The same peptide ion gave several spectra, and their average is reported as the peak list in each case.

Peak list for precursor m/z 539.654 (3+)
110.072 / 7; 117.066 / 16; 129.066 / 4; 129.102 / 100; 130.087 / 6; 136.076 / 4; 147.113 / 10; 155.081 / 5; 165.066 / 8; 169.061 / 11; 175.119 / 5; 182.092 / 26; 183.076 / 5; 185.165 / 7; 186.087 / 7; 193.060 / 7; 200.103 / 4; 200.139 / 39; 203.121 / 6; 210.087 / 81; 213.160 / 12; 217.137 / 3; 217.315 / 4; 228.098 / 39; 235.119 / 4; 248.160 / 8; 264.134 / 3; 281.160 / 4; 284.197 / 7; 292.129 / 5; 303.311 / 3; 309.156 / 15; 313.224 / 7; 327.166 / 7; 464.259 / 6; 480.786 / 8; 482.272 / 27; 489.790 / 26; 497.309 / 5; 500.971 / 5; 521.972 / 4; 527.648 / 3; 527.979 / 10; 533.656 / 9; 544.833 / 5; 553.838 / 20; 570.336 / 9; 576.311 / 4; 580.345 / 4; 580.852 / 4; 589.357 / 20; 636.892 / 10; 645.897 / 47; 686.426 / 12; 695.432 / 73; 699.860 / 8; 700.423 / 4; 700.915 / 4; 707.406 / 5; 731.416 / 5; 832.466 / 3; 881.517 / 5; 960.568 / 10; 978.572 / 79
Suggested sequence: [Acetyl]-GQVLAKPGTIKPHTK
Confidence: 99%
Share of listed intensity explained: 79%; Bond coverage: 9 of 14; Order not fixed by the main ion series: G1-Q2, G8-K11, P12-H13
Annotated peaks: 110.072 [imm H], 129.102 [y1-H2O], 130.087 [y1-NH3], 147.113 [y1], 155.081 [internal PG], 185.165 [internal VL-CO], 200.103 [a2], 200.139 [internal AK], 210.087 [b2-H2O], 213.160 [internal VL], 228.098 [b2], 235.119 [internal PH], 248.160 [y2], 284.197 [internal VLA], 309.156 [b3-H2O], 313.224 [internal LAK], 327.166 [b3], 464.259 [y4-H2O], 480.786 [y9-H2O 2+], 482.272 [y4], 489.790 [y9 2+], 497.309 [internal PGTIK], 544.833 [y10-H2O 2+], 553.838 [y10 2+], 580.345 [y11-H2O 2+], 580.852 [y11-H2O 2+ iso1], 589.357 [y11 2+], 636.892 [y12-H2O 2+], 645.897 [y12 2+], 686.426 [y13-H2O 2+], 695.432 [y13 2+], 881.517 [y8], 960.568 [y9-H2O], 978.572 [y9]

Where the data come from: The sample originates from Escherichia coli. Peptides were fragmented with HCD.